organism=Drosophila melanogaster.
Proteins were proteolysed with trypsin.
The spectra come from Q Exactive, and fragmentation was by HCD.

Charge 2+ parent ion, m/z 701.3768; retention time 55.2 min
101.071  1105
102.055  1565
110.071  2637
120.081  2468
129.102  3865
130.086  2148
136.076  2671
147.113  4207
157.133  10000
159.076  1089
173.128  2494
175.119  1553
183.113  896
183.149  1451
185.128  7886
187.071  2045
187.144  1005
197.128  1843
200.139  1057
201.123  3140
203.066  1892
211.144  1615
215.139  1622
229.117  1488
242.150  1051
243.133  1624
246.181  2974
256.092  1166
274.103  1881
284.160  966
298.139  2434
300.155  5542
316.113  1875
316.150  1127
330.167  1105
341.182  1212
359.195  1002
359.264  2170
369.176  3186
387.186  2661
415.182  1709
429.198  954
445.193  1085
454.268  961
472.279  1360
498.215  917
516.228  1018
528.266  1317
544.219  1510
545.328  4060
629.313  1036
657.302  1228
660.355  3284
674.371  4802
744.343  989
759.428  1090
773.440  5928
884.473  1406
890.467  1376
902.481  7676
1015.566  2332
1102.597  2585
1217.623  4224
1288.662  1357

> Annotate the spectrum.
imm. E 102.055; y1-H2O 129.102; y1-NH3 130.086; y1 147.113; a2 157.133; AD-CO internal 159.076; SL-CO internal 173.128; SL-H2O internal 183.113; b2 185.128; AD internal 187.071; SL internal 201.123; DS internal 203.066; LE-CO internal 215.139; EV internal 229.117; LE internal 243.133; y2 246.181; ADS-H2O internal 256.092; ADS internal 274.103; DSL-H2O internal 298.139; b3 300.155; EGE internal 316.113; DSL internal 316.150; SLE internal 330.167; y3 359.264; b4-H2O 369.176; b4 387.186; EVEG internal 415.182; EGEI internal 429.198; DSLE internal 445.193; y5 545.328; b6 629.313; y6 674.371; y7 773.440; y8-H2O 884.473; y8 902.481; y9 1015.566; y10 1102.597; y11 1217.623; y12 1288.662

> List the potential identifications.
LADSLEVEGEIVK, 0.99

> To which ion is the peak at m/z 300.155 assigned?
m/z 300.155: b3, the first 3 residues (LAD), charge 1+.

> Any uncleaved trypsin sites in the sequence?
It has none.